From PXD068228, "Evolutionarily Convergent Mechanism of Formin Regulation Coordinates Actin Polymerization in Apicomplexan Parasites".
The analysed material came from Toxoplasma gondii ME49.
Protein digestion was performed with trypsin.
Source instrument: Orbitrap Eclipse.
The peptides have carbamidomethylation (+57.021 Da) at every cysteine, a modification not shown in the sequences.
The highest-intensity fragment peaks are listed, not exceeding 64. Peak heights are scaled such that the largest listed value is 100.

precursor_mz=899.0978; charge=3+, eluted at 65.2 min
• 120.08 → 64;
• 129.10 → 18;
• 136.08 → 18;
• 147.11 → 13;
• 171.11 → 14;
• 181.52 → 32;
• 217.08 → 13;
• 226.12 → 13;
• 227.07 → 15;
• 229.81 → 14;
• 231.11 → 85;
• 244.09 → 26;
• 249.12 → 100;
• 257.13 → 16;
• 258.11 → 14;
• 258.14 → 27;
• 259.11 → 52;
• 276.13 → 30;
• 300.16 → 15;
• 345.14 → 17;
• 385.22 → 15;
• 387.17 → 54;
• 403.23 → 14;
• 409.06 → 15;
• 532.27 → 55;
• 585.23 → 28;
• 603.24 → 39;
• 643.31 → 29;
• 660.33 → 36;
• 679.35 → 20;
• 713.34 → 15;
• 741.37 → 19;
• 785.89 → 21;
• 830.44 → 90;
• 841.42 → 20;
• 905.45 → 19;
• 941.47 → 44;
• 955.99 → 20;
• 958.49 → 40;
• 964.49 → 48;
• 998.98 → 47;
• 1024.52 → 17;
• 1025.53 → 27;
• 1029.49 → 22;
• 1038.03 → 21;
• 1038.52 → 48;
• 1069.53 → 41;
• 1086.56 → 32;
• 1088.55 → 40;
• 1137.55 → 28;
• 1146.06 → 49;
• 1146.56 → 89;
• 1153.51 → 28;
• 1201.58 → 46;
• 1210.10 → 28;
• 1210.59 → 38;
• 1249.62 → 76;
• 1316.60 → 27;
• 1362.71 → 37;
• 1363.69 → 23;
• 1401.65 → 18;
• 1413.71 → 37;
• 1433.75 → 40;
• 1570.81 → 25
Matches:
1) EFQDTFTQQHALYQQGLQEQQK (confidence 0.99)
Molecular formula: C118H175N33O40; Theoretical neutral mass: 2694.2674 Da; Precursor error: +1.5 ppm; Backbone bonds with an ion: 16 of 21; From protein: Uncharacterized protein (TGME49_313380, A0A125YKB4); Residues whose order the peaks leave open: E1-F2, T7-Q9, G16-L17
Interpreted peaks: 120.08 = imm F, 129.10 = y1-H2O, 136.08 = imm Y, 147.11 = y1, 171.11 = int. GL, 244.09 = int. QD, 249.12 = a2, 257.13 = int. QQ, 258.11 = int. QE, 258.14 = y2-NH3, 259.11 = b2-H2O, 276.13 = int. FQ, 385.22 = y3-H2O, 387.17 = b3-H2O, 403.23 = y3, 532.27 = y4, 603.24 = b5-H2O, 643.31 = y5-NH3, 660.33 = y5, 785.89 = y13++, 830.44 = y7, 841.42 = y14-NH3++, 905.45 = y15-NH3++, 941.47 = y8-NH3, 958.49 = y8, 964.49 = y16++, 1029.49 = y17-NH3++, 1038.03 = y17++, 1069.53 = y9-NH3, 1086.56 = y9, 1088.55 = y18++, 1137.55 = y19-NH3++, 1146.06 = y19++, 1146.56 = y19++ 13C, 1201.58 = y20-NH3++, 1210.10 = y20++, 1249.62 = y10, 1362.71 = y11, 1433.75 = y12, 1570.81 = y13